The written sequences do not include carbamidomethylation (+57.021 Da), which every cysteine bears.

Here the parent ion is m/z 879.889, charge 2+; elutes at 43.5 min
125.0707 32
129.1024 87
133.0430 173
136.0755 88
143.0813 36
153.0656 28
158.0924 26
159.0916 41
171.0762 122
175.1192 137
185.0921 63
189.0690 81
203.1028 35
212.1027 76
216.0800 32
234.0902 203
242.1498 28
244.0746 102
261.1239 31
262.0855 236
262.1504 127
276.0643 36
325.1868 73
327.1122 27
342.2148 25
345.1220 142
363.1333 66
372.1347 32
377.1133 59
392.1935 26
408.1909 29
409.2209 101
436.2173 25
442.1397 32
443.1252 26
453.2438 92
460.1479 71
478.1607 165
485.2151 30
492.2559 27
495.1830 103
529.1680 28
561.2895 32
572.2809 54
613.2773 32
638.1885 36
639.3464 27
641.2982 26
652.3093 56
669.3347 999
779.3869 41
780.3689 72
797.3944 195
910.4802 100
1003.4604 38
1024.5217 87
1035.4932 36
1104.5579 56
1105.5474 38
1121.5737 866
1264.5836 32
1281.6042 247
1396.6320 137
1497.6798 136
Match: CTTDCPNLQPYFSR [near certain, 99%]
Modified residues: only the fixed ones
Neutral mass: 1757.763 Da
Peptide ends: one end was not made by the enzyme
Peak assignments: 133.0430 a1 | 136.0755 immonium Y | 158.0924 y1-NH3 | 175.1192 y1 | 185.0921 internal TT-H2O | 203.1028 internal TT | 212.1027 internal PN | 234.0902 a2 | 242.1498 internal LQ | 244.0746 b2-H2O | 261.1239 internal PY | 262.0855 b2 | 262.1504 y2 | 276.0643 internal DC | 325.1868 internal PNL | 345.1220 b3-H2O | 363.1333 b3 | 372.1347 internal CPN | 377.1133 internal TDC | 392.1935 y3-NH3 | 408.1909 internal PYF | 409.2209 y3 | 453.2438 internal PNLQ | 460.1479 b4-H2O | 478.1607 b4 | 485.2151 internal CPNL | 561.2895 y9 2+ | 572.2809 y4 | 638.1885 b5 | 652.3093 y5-NH3 | 669.3347 y5 | 779.3869 y6-H2O | 780.3689 y6-NH3 | 797.3944 y6 | 910.4802 y7 | 1024.5217 y8 | 1121.5737 y9 | 1264.5836 y10-NH3 | 1281.6042 y10 | 1396.6320 y11 | 1497.6798 y12

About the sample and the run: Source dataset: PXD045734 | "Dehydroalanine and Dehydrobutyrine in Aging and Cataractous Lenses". Origin (species): Homo sapiens. Conditions of this sample: material: lens fiber cells; extract: urea-insoluble fraction; lens region: outer nucleus. The protein sample was treated with trypsin for digestion. Fragment spectra were generated by HCD and measured on Q Exactive.